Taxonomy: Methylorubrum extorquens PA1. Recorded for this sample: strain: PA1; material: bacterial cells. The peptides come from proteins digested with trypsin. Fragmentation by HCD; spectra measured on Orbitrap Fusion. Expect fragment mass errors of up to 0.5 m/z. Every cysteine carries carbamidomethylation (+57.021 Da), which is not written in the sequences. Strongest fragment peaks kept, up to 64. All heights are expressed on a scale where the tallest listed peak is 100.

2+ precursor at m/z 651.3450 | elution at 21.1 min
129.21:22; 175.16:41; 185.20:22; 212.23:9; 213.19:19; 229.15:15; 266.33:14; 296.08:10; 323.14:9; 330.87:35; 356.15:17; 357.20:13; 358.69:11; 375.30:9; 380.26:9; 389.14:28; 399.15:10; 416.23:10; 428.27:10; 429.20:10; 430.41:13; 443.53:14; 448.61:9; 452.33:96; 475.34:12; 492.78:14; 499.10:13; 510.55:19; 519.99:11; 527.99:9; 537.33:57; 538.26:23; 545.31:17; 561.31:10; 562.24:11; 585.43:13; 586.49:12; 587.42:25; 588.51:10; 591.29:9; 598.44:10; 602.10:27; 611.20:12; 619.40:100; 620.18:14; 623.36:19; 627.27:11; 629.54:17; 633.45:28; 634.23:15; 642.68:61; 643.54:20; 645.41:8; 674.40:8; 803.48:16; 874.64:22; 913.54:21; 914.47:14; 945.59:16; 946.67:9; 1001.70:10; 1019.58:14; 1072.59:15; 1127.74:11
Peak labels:
175.16	y1
389.14	y3
330.87	y5^2+
452.33	y7^2+
545.31	y9^2+
213.19	b2
399.15	b4
913.54	b8
1127.74	b10
266.33	b3-H2O
185.20	a2
642.68	prec-H2O^2+
914.47	b8 isotope
Putative peptide: LVADQDRDTIR, 0.90
Molecular formula: C53H92N18O20
Precursor error: +1.5 ppm
Explained intensity: 32%
Bond coverage: 5 of 10
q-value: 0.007
Measured neutral mass: 1300.675 Da